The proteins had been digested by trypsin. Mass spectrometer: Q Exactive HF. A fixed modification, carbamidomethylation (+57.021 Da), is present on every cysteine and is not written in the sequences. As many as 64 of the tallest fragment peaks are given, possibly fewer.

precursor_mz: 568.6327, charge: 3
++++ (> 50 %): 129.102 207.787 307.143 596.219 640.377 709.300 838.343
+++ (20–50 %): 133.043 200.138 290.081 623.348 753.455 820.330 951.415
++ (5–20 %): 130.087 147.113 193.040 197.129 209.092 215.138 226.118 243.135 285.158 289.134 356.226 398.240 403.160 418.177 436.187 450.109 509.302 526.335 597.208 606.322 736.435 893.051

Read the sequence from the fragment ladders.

The precursor's neutral mass is 1702.876 Da, given m/z 568.6327 and charge 3+.

y ions: C-terminus first, starting mass water plus a proton (19.018):
y1 147.113: +128.095 = K
y2 307.143: +160.030 = C(+57.02)
y3 436.187: +129.044 = E
y4 596.219: +160.032 = C(+57.02)
y5 709.300: +113.081 = L/I
y6 838.343: +129.043 = E
y7 951.415: +113.072 = L/I
From the final y ion to the full peptide (MH+): 752.47 = a gap (residues unknown)

b series read N-terminus first; origin at a proton (1.007):
b? 356.226: +355.219 = a gap (residues unknown)
b? 526.335: +170.109 = a mass that would fit A + V, or G + L/I
b? 640.377: +114.042 = N
b? 753.455: +113.078 = L/I

Combined: (355.219 Da)(170.109 Da)NLLELCECK. These steps give only the mass of each gap. Read L as L or I.

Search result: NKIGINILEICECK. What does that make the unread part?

355.219: NKI, 355.222 by calculation
170.109: GI, 170.106 by calculation
Whole peptide: calculated 1702.875 Da, measured 1702.876.

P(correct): 0.99
Matched peaks: 307.143 [y_2], 640.377 [b_6], 709.300 [y_5], 838.343 [y_6], 596.219 [y_4], 129.102 [y_1-H2O], 133.043 [imm C(cam)], 753.455 [b_7], 951.415 [y_7], 623.348 [b_6-NH3], 820.330 [y_6-H2O], 290.081 [CE internal], 147.113 [y_1], 243.135 [LE internal], 526.335 [b_5], 356.226 [b_3], 398.240 [IGIN internal], 215.138 [LE-CO internal], 450.109 [CEC internal], 436.187 [y_3], 418.177 [y_3-H2O], 130.087 [y_1-NH3], 285.158 [GIN internal], 226.118 [b_2-NH3], 736.435 [b_7-NH3], 289.134 [y_2-H2O], 509.302 [b_5-NH3]